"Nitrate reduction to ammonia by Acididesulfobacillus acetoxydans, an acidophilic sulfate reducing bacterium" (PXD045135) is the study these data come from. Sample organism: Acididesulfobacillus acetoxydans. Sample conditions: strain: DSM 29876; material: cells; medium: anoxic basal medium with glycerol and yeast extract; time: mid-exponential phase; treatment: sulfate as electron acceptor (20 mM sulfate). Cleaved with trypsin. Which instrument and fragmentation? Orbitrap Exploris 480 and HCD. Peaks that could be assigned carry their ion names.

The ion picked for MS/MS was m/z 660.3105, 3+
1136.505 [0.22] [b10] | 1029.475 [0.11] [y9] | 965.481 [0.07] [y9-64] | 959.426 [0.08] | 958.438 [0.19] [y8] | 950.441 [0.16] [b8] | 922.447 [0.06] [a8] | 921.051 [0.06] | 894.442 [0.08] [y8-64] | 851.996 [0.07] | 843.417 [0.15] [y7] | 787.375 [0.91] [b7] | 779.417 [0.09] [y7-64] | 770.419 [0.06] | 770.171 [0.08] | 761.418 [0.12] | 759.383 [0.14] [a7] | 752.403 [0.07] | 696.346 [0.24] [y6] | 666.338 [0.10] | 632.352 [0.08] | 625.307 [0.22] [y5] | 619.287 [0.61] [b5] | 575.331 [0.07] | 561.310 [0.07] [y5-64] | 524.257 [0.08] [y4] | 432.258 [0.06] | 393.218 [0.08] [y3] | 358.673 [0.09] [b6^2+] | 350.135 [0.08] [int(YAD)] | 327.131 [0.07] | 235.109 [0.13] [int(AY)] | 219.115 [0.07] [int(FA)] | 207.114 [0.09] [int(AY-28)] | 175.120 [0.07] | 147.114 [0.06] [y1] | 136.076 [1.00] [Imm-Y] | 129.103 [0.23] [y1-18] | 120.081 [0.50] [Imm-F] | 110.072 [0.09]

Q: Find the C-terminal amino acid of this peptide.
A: It is lysine (K).

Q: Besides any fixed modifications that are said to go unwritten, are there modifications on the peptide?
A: The answer is yes: oxidation on M15.

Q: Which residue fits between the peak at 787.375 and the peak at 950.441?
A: The spacing of 163.066 matches tyrosine (Y), whose residue mass is 163.063.

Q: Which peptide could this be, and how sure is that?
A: RFEADPAYADFATMM(ox)VK
Confidence in the match: 95%

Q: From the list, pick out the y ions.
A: y1, y3, y4, y5, y6, y7, y8 and y9.

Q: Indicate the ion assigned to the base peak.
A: Identity of m/z 136.076: Imm-Y - the immonium ion of tyrosine.